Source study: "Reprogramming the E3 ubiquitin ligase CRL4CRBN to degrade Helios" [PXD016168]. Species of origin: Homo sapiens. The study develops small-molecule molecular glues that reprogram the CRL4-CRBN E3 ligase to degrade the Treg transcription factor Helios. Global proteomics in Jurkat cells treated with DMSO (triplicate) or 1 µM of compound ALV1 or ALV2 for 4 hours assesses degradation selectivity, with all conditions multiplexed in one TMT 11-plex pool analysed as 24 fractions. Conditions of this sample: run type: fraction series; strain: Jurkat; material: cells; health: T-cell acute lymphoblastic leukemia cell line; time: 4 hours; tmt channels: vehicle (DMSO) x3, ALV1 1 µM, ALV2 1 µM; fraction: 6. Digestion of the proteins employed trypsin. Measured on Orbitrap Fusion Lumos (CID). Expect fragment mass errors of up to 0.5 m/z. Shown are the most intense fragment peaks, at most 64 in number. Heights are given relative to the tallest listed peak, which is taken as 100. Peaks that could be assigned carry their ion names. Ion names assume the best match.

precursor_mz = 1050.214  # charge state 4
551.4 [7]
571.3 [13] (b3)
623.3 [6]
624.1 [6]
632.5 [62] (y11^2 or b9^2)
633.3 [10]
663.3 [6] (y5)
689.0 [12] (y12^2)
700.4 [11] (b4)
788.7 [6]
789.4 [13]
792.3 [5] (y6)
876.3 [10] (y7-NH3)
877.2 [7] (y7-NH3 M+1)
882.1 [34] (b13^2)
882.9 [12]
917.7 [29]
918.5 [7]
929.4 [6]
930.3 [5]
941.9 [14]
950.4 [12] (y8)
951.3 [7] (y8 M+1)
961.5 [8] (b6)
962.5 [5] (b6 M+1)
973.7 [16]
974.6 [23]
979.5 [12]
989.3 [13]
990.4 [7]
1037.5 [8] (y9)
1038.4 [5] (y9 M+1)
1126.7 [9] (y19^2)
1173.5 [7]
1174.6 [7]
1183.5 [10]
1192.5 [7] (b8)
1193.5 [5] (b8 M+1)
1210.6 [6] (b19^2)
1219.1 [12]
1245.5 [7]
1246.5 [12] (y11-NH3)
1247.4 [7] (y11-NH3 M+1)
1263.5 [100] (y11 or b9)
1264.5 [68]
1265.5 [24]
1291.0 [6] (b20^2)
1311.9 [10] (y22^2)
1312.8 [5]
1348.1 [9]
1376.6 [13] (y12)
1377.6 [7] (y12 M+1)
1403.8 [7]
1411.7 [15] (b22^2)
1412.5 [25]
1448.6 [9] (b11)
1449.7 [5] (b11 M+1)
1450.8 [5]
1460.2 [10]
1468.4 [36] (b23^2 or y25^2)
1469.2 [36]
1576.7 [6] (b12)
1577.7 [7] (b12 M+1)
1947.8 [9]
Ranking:
1) [+229.1629]-DLIETC[+57.0215]C[+57.0215]AAGQQWAIDNDEC[+57.0215]LEIPESGTEDNVC[+57.0215]R, probability 90%
Modifications: a TMT 6/10/11-plex tag on the N-terminus, carbamidomethylation on C6, carbamidomethylation on C7, carbamidomethylation on C20 and carbamidomethylation on C33 | Chemical formula: C168[13C]4H270N47[15N]O66S4 | Calculated monoisotopic mass: 4196.8234 Da | Backbone bonds with an ion: 15 of 33 | Taxon: Homo sapiens | Observed mass: 4196.827 Da | Order taken from the database: D1-I3, T5-C6, C7-A8, A9-Q11, A14-I15, D16-E19, L21-E22, I23-E25, G27-T28, D30-R34